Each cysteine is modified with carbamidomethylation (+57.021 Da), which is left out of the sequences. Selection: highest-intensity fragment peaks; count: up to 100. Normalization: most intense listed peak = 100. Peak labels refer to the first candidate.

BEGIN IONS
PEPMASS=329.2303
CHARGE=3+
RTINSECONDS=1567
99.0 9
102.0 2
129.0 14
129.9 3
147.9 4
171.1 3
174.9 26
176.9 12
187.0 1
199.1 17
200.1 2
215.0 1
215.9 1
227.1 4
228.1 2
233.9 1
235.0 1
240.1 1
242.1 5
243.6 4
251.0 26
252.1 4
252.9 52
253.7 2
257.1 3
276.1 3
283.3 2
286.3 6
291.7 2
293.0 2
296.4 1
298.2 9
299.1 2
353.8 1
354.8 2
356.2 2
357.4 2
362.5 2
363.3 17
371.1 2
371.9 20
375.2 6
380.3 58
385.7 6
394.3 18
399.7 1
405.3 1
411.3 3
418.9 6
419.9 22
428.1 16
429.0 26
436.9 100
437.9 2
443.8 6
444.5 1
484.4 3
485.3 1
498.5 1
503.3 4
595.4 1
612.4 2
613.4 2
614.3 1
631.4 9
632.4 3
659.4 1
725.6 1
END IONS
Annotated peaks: {"y1": 147.9, "y2": 276.1, "y3": 375.2, "y4": 503.3, "y5": 631.4, "y6 2+": 380.3, "y7 2+": 436.9, "b2": 227.1, "b4 2+": 242.1, "b7 2+": 419.9, "a2": 199.1, "y5 M+1": 632.4}
Ranking:
#1 LLKKKVKE | 99%
Chemical formula: C46H88N12O11
Monoisotopic mass: 984.6696 Da
Mass error: -0.5 ppm
Matched intensity: 41%
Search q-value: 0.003
Protein's organism: Schizosaccharomyces pombe

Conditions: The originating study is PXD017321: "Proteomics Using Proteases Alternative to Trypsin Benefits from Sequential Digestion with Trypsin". The sample was obtained from Schizosaccharomyces pombe OY26. Conditions of this sample: strain: oy26; material: whole cell lysate; extract: in-gel digest with GluC. Enzyme: Glu-C. MS instrument: LTQ Orbitrap Elite | fragmentation: CID. Expect fragment mass errors of up to 0.5 m/z.